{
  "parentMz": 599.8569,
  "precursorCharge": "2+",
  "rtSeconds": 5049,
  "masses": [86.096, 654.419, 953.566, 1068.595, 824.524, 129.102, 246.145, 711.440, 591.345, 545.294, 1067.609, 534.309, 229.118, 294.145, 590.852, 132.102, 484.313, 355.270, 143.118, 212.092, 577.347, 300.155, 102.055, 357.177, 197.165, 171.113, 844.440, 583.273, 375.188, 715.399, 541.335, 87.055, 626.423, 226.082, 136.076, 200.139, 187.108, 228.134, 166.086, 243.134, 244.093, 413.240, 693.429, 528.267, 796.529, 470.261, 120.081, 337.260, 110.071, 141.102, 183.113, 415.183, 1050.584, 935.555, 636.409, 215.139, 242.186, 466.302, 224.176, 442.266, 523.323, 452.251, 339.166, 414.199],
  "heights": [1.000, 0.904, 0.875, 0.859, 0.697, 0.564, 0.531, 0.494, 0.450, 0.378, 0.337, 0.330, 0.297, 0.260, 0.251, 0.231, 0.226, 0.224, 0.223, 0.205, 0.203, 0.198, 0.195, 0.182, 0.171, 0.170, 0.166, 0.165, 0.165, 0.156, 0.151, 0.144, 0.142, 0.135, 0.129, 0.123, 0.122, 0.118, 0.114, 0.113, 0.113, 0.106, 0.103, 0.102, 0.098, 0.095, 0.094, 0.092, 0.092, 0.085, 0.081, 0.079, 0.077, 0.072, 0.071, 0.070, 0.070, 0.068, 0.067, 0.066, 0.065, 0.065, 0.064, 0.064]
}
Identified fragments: 86.096 (L/I immonium); 87.055 (N immonium); 102.055 (E immonium); 132.102 (y1); 143.118 (internal GI-CO); 171.113 (internal GI); 215.139 (internal LE-CO); 224.176 (b2-H2O); 226.082 (internal EN-H2O); 228.134 (y2-H2O); 229.118 (y2-NH3); 242.186 (b2); 243.134 (internal LE); 244.093 (internal EN); 246.145 (y2); 300.155 (internal LEG); 337.260 (b3-H2O); 355.270 (b3); 357.177 (y3-H2O); 375.188 (y3); 413.240 (internal LLEG); 414.199 (internal GLEN); 466.302 (b4-H2O); 470.261 (y4-H2O); 484.313 (b4); 523.323 (b5-H2O); 528.267 (y5-NH3); 534.309 (b10²⁺); 541.335 (b5); 545.294 (y5); 590.852 (prec-H2O²⁺); 591.345 (prec-NH3²⁺); 626.423 (a6); 636.409 (b6-H2O); 654.419 (b6); 693.429 (b7-H2O); 711.440 (b7); 715.399 (y7); 796.529 (a8); 824.524 (b8); 844.440 (y8); 935.555 (b9-H2O); 953.566 (b9); 1050.584 (b10-NH3); 1067.609 (b10)
Shortlist:
* KLLEGIGLENL | high, 99%
Formula: C54H95N13O17
Precursor mass error: +2.0 ppm
Share of listed intensity explained: 75%
Backbone bonds with an ion: 9 of 10
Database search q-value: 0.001
Source protein: DnaJ homolog subfamily C member 13 (DNAJC13, O75165)
Protein positions: 2139-2149
Species: Homo sapiens
Observed mass: 1197.699 Da
Order not fixed by the main ion series: K1-L2

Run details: The biological material was derived from Homo sapiens. The sample: run type: fraction series; strain: SK-N-MC expressing HLA-A*02:01; material: cells; health: Ewing sarcoma; treatment: interferon gamma; dose: 100 IU/mL; time: 24 h; extract: HLA class I peptides (bb7.2 immunoprecipitation); fraction: 10. Digestion: none; peptides measured without protease treatment. The instrument was Orbitrap Fusion, and the fragmentation method was HCD.